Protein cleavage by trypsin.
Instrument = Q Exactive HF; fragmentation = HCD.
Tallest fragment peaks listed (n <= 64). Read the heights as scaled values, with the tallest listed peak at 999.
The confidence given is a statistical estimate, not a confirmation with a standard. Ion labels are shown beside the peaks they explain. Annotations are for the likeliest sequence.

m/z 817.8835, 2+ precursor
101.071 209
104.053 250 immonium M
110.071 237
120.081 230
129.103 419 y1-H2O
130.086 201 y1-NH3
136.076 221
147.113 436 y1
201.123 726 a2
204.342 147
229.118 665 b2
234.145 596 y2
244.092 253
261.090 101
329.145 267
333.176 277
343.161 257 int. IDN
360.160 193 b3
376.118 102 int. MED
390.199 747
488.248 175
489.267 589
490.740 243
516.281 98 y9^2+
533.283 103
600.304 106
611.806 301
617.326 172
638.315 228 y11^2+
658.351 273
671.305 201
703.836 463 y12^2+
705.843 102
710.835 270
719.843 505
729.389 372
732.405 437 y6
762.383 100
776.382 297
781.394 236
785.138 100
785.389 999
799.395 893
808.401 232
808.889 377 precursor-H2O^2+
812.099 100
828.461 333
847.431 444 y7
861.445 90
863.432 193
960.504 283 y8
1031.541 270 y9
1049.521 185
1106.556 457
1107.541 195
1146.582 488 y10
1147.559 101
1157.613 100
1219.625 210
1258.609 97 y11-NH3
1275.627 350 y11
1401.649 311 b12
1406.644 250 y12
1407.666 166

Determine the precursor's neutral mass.
The m/z less the proton mass (1.00728), all multiplied by 2, is 1633.752 Da.

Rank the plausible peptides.
DIMEDAIDNRLDSK (prob. 90%)